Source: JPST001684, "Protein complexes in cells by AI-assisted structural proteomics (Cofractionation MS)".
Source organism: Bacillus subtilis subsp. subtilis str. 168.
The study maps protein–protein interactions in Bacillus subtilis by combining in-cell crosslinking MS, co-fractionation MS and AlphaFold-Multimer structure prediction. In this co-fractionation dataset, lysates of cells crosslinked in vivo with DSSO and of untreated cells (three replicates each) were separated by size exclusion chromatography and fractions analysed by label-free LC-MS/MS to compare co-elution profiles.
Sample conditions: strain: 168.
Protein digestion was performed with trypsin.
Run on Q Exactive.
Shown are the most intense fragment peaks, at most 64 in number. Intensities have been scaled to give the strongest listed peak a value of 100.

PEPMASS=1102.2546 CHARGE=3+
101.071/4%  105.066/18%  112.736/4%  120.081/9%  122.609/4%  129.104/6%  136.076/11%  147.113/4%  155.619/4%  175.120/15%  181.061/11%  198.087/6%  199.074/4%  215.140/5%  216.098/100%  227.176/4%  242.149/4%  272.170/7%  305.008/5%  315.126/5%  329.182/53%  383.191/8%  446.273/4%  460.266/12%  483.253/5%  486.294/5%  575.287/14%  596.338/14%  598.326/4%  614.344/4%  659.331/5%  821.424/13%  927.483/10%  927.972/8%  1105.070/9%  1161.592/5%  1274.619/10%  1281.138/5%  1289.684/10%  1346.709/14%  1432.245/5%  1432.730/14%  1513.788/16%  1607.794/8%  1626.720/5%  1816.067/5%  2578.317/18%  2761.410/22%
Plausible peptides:
1. SQLLTAIQQLIQNPDQPVSTINLVDDRER: 99%
Chemical formula: C141H238N42O49
Calculated mass: 3303.7423 Da
Protein match: Surfactin synthase subunit 3 (srfAC, Q08787)
Location: 419-447
Neutral mass: 3303.742 Da
Residues the ladder does not order: S1-Q2, T5-A6, I11-N13, P14-D15, P17-V18, S19-D25, R27-E28
Marked peaks: 175.120 (y1+), 460.266 (y3+), 575.287 (y4+), 659.331 (y11++), 1513.788 (y13+), 821.424 (y14++), 927.483 (y16++), 1105.070 (y19++), 1161.592 (y20++), 2578.317 (y22+), 1289.684 (y22++), 1432.245 (y25++), 216.098 (b2+), 329.182 (b3+), 614.344 (b6+), 1281.138 (y22-NH3++), 198.087 (b2-H2O+), 199.074 (b2-NH3+), 596.338 (b6-H2O+), 215.140 (LT internal), 227.176 (LL internal), 242.149 (QL internal), 101.071 (Q immonium)